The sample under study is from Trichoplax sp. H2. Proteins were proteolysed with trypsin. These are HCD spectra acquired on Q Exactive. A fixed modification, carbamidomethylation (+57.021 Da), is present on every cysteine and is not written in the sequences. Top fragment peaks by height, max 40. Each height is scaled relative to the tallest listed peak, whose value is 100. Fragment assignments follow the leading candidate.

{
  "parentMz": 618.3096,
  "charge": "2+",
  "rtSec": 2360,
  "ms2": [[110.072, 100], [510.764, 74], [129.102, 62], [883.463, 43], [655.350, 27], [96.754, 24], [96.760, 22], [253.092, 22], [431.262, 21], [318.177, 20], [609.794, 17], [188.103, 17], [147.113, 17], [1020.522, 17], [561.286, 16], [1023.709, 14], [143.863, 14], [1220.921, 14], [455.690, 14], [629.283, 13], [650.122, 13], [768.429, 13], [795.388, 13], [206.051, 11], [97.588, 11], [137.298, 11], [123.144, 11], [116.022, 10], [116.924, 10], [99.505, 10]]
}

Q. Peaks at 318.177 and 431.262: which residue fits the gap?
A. A gap of 113.085 fits leucine or isoleucine (L/I), residue mass 113.084.

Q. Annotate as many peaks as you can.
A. 147.11 y(1) +K | 318.18 y(3) +GN | 431.26 y(4) +L | 655.35 y(6) +SH | 768.43 y(7) +I | 883.46 y(8) +D | 1020.52 y(9) +H | 510.76 y(9)++ | 561.29 y(10)++ +T | 129.10 y(1)-H2O | 188.10 a(2) | 609.79 prec-NH3++ | 253.09 int(HD) | 110.07 imm. H

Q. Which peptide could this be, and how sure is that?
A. NTHDISHLGNK
Match confidence: 99%

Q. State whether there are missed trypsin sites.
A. None.

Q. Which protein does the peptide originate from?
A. Myb-like domain-containing protein (TRIADDRAFT_51630, B3RK55, Trichoplax adhaerens), residues 155 to 165.

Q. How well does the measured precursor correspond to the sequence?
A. Using the theoretical m/z of 618.3100, one obtains an error of -0.6 ppm.